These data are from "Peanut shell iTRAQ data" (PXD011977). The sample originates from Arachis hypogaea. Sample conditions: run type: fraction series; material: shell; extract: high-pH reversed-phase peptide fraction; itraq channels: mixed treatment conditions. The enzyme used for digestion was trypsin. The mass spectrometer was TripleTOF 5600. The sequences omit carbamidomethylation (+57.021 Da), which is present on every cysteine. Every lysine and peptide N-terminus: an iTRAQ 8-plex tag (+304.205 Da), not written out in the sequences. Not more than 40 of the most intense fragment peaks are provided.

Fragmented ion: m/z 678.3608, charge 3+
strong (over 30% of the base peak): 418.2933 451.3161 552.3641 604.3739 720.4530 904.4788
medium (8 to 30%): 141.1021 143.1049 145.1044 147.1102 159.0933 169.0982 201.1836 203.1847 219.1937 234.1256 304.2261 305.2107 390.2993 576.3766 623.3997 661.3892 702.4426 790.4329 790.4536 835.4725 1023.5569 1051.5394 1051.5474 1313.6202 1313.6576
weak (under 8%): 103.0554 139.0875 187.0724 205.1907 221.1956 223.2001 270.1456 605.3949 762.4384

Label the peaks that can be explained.
int PA-CO 141.10 | immonium W 159.09 | int PA 169.10 | int GE 187.07 | int PAT 270.15 | intact tag 305.21 | a1 390.30 | b1 418.29 | y1 451.32 | y2 552.36 | a2 576.38 | b2 604.37 | y3-H2O 605.39 | y3 623.40 | b3 661.39 | y4-H2O 702.44 | y4 720.45 | a4 762.44 | b4 790.43 | y5 835.47 | b5 904.48 | a6 1023.56 | b6 1051.55

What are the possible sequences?
* LWGENFFDPATK	0.99